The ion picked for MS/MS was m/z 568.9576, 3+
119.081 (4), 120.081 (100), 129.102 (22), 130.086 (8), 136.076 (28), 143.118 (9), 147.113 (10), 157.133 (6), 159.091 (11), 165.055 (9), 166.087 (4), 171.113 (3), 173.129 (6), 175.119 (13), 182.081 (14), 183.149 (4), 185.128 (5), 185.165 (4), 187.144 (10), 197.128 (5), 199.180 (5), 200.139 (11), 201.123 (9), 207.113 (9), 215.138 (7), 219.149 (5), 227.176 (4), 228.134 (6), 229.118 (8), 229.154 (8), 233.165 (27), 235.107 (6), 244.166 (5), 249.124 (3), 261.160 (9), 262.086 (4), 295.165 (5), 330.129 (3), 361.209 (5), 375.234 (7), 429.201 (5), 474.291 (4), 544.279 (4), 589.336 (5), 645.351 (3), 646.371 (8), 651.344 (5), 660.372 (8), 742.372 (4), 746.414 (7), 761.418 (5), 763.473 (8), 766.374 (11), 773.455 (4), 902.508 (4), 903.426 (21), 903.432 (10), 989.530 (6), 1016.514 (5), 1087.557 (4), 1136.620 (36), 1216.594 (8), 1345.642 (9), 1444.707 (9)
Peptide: LFVEEAIHDEFVTR
Assignment confidence: 99%
Modifications: none; Elemental formula: C78H117N19O24; Monoisotopic mass: 1703.8519 Da; Error: -0.5 ppm; Bonds covered: 10 of 13; Measured neutral mass: 1703.851 Da; Order not fixed by the main ion series: L1-F2, E10-F11, V12-T13
Peak labels: 175.119 (y1), 375.234 (y3), 651.344 (y5), 766.374 (y6), 903.432 (y7), 1016.514 (y8), 1087.557 (y9), 544.279 (y9 2+), 1216.594 (y10), 1345.642 (y11), 1444.707 (y12), 261.160 (b2), 233.165 (a2), 330.129 (int EEA), 429.201 (int VEEA), 120.081 (Imm-F)

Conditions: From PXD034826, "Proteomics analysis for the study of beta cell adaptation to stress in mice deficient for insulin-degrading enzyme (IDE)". Sample species: Mus musculus. The protein sample was treated with trypsin for digestion. Run on timsTOF. Fragment peaks have been charge-reduced to 1+ wherever their charge could be determined.